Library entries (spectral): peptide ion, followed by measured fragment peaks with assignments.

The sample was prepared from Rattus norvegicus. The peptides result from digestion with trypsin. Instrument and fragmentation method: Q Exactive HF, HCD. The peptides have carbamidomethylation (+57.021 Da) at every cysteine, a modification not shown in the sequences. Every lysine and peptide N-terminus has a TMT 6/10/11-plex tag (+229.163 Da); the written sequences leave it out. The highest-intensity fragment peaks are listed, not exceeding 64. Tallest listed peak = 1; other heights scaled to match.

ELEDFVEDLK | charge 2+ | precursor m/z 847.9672
101.071: 0.027; 104.054: 0.052; 110.072: 0.029; 120.081: 0.099 (immonium F); 136.076: 0.050; 175.119: 0.031; 183.150: 0.024; 212.104: 0.032
213.088: 0.023; 216.640: 0.124; 230.171: 0.255 (tag ion); 248.182: 0.029; 261.091: 0.035; 263.144: 0.037; 343.255: 0.075; 351.733: 0.055
359.212: 0.043 (b1+); 361.211: 0.088; 376.276: 0.197 (y1+); 433.299: 0.089; 443.280: 0.046; 473.329: 0.037; 489.361: 0.137 (y2+); 508.280: 0.128
521.837: 0.078; 541.391: 0.085; 572.360: 0.030; 586.358: 0.223; 593.365: 0.027; 596.358: 0.054; 604.386: 0.025 (y3+); 621.365: 0.132
639.405: 0.036; 651.882: 0.108; 676.389: 0.034; 677.386: 0.054; 678.385: 0.100; 702.420: 0.047; 702.908: 0.025; 707.412: 0.043
716.396: 0.382 (y4-NH3+); 734.415: 0.082; 735.408: 1.000; 752.489: 0.045; 774.493: 0.027; 781.916: 0.075; 782.428: 0.063; 784.425: 0.078
790.474: 0.038; 819.500: 0.051; 820.497: 0.599; 838.462: 0.031; 838.966: 0.056 (prec-H2O++); 855.463: 0.041; 899.568: 0.024; 967.459: 0.028
979.564: 0.036 (y6+); 1034.510: 0.024; 1171.700: 0.031; 1206.576: 0.055 (b8+); 1223.635: 0.025 (y8+); 1537.807: 0.040; 1538.806: 0.049; 1540.818: 0.038
Certainty: 0.99

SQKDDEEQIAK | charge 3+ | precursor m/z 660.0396
110.072: 0.153; 112.087: 0.050; 158.092: 0.068; 175.119: 0.631; 230.171: 0.400 (tag ion); 248.181: 1.000; 288.203: 0.066; 345.193: 0.078
359.213: 0.053; 376.275: 0.157 (y1+); 447.314: 0.232 (y2+); 459.278: 0.214 (b4++); 488.254: 0.076; 516.291: 0.067; 516.790: 0.457 (b5++); 541.319: 0.141
546.298: 0.138; 560.400: 0.110 (y3+); 581.312: 0.098 (b6++); 605.843: 0.186; 627.843: 0.049; 628.342: 0.267; 629.336: 0.051; 638.356: 0.096
639.332: 0.078; 645.834: 0.164 (b7++); 651.339: 0.183; 651.851: 0.121; 653.674: 0.138; 654.022: 0.185; 654.366: 0.250 (prec-NH3+++); 688.457: 0.055 (y4+)
695.861: 0.054; 709.862: 0.216 (b8++); 766.348: 0.288; 766.904: 0.057; 767.341: 0.083; 769.385: 0.057; 774.383: 0.124; 783.394: 0.072
801.923: 0.065 (b10++); 832.925: 0.112; 833.426: 0.124; 864.923: 0.347; 865.426: 0.519; 874.436: 0.059; 874.969: 0.092; 887.957: 0.047
888.444: 0.075; 895.397: 0.095; 896.386: 0.048; 901.456: 0.135; 901.959: 0.216; 903.484: 0.062; 909.455: 0.059; 909.952: 0.273
910.468: 0.415; 910.980: 0.626; 946.546: 0.153 (y6+); 975.481: 0.083; 1032.541: 0.063; 1061.566: 0.076 (y7+); 1161.563: 0.056; 1162.552: 0.121
Certainty: 0.99

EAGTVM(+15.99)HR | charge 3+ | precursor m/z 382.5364
102.056: 0.085 (immonium E); 110.072: 0.997 (immonium H); 112.087: 0.223 (immonium R-NH3); 113.071: 0.088; 115.087: 0.136; 133.061: 0.092; 136.075: 0.178; 154.050: 0.082
158.092: 0.163 (y1-NH3+); 171.621: 0.159; 173.093: 0.092; 175.119: 1.000 (y1+); 189.597: 0.107; 207.140: 0.518; 218.186: 0.283; 218.212: 0.504
221.103: 0.204; 230.171: 0.403 (tag ion); 239.088: 0.135; 248.182: 0.104; 249.099: 0.315; 272.172: 0.178; 292.688: 0.126; 304.162: 0.264
304.297: 0.102; 307.194: 0.102; 311.120: 0.371; 312.178: 0.187 (y2+); 320.136: 0.139; 323.119: 0.263; 326.176: 0.109; 326.678: 0.137
330.233: 0.082; 331.217: 0.125 (a1+); 332.685: 0.216; 350.716: 0.140; 354.125: 0.208; 359.214: 0.091 (b1+); 364.192: 0.260; 368.200: 0.090
370.229: 0.162; 374.694: 0.152; 376.278: 0.201; 395.215: 0.386 (y3-CH4SO+); 413.274: 0.119; 417.249: 0.162; 430.251: 0.114 (b2+); 441.266: 0.221
447.314: 0.314; 459.213: 0.199 (y3+); 487.274: 0.317 (b3+); 494.283: 0.081 (y4-CH4SO+); 496.276: 0.085; 518.353: 0.255; 530.351: 0.203; 531.281: 0.119
536.257: 0.089; 544.298: 0.119; 555.311: 0.103; 558.276: 0.094 (y4+); 564.319: 0.113; 588.318: 0.368 (b4+); 611.274: 0.140; 827.932: 0.079
Certainty: 0.99

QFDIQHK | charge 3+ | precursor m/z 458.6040
101.072: 0.171 (immonium Q); 110.072: 0.812 (immonium H); 112.087: 0.056; 120.081: 0.139 (immonium F); 132.101: 0.046; 136.076: 0.447; 156.077: 0.059; 173.128: 0.074
175.119: 0.296; 185.165: 0.067; 198.088: 0.045; 201.123: 0.050; 204.135: 0.066; 209.104: 0.077; 209.140: 0.045; 216.098: 0.122
217.517: 0.069; 230.171: 0.563 (tag ion); 232.141: 0.084; 233.653: 0.049; 248.181: 0.670; 257.171: 0.246 (y2++); 283.177: 0.166; 301.187: 0.113
311.172: 0.108; 312.193: 0.057; 312.688: 0.169 (y3-NH3++); 318.870: 0.066; 329.239: 0.075; 343.256: 0.063; 345.194: 0.049; 351.208: 0.067
358.228: 0.224 (b1+); 359.216: 0.077; 367.230: 0.075; 372.220: 0.072; 376.276: 1.000 (y1+); 409.255: 0.063; 430.251: 0.058; 443.319: 0.090
452.930: 0.058 (prec-NH3+++); 460.254: 0.070; 466.299: 0.121; 477.791: 0.153; 489.360: 0.621; 505.301: 0.128 (b2+); 513.333: 0.559 (y2+); 513.810: 0.094
541.316: 0.087; 545.278: 0.520; 565.367: 0.070; 570.336: 0.051; 588.429: 0.435; 608.849: 0.050; 620.325: 0.917 (b3+); 624.370: 0.175 (y3-NH3+)
641.397: 0.051 (y3+); 680.346: 0.057; 686.391: 0.060; 708.341: 0.223; 733.410: 0.198 (b4+); 761.427: 0.055; 778.436: 0.059; 861.468: 0.132 (b5+)
Certainty: 0.99

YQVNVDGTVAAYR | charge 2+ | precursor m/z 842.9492
110.071: 0.095; 136.076: 0.229 (immonium Y); 175.119: 0.361 (y1+); 176.160: 0.095; 216.885: 0.092; 216.905: 0.130; 216.924: 0.094; 230.171: 1.000 (tag ion)
248.181: 0.101; 304.302: 0.106; 321.156: 0.103 (y2-NH3+); 331.219: 0.092; 359.212: 0.287; 365.240: 0.115 (a1+); 376.277: 0.361; 393.234: 0.326 (b1+)
458.281: 0.386; 473.329: 0.667; 521.293: 0.298 (b2+); 539.340: 0.085; 571.366: 0.507; 574.378: 0.211; 592.365: 0.082 (a3+); 603.407: 0.081
620.363: 0.140 (b3+); 684.454: 0.389; 703.401: 0.105; 734.402: 0.161 (b4+); 737.395: 0.799 (y7+); 760.444: 0.681; 761.438: 0.106; 769.438: 0.081
800.436: 0.092; 812.517: 0.294; 820.941: 0.102; 821.426: 0.079; 821.972: 0.194; 833.955: 0.128 (prec-H2O++); 834.447: 0.336 (prec-NH3++); 834.965: 0.388
852.427: 0.116 (y8+); 875.470: 0.326; 927.534: 0.604; 948.498: 0.394 (b6+); 986.508: 0.085; 1003.518: 0.158; 1065.531: 0.216 (y10+); 1106.567: 0.083 (b8+)
1113.605: 0.223; 1114.589: 0.098; 1116.612: 0.166; 1164.604: 0.151 (y11+); 1214.653: 0.189; 1229.694: 0.120; 1292.665: 0.139 (y12+); 1328.735: 0.103
1455.707: 0.111; 1456.730: 0.095; 1457.779: 0.109; 1511.783: 0.087; 1512.784: 0.092; 1527.787: 0.282; 1528.786: 0.389; 1529.804: 0.422
Certainty: 0.99

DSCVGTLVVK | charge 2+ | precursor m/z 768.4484
173.150: 0.016; 175.156: 0.017; 176.160: 0.018; 212.104: 0.022; 216.830: 0.016; 216.849: 0.067; 216.872: 0.048; 230.170: 0.200 (tag ion)
248.181: 0.017; 273.213: 0.015; 304.289: 0.019; 317.203: 0.019 (a1+); 325.190: 0.033; 345.198: 0.367 (b1+); 376.276: 0.213 (y1+); 376.327: 0.018
432.229: 0.014 (b2+); 446.244: 0.069; 475.346: 0.052 (y2+); 489.360: 0.053; 504.335: 0.021; 528.301: 0.020; 547.275: 0.021; 556.294: 0.207
559.331: 0.023; 574.413: 0.029 (y3+); 592.264: 0.046 (b3+); 604.307: 0.020; 618.404: 0.018; 641.383: 0.421; 663.339: 0.016 (a4+); 668.397: 0.048
669.192: 0.014; 669.378: 1.000; 674.355: 0.122; 687.498: 0.017 (y4+); 691.337: 0.039 (b4+); 724.458: 0.042; 732.446: 0.019; 740.451: 0.236
748.347: 0.014 (b5+); 751.409: 0.013; 759.441: 0.015 (prec-H2O++); 759.929: 0.047 (prec-NH3++); 760.417: 0.057; 805.414: 0.015; 845.570: 0.064 (y6+); 849.398: 0.022 (b6+)
863.485: 0.081; 919.442: 0.021; 962.486: 0.047 (b7+); 978.516: 0.042; 1048.490: 0.057; 1061.558: 0.053 (b8+); 1062.543: 0.019; 1091.597: 0.031
1160.622: 0.030 (b9+); 1161.578: 0.051; 1220.637: 0.018; 1306.706: 0.014; 1307.679: 0.029; 1364.712: 0.014; 1378.736: 0.081; 1379.732: 0.123
Certainty: 0.99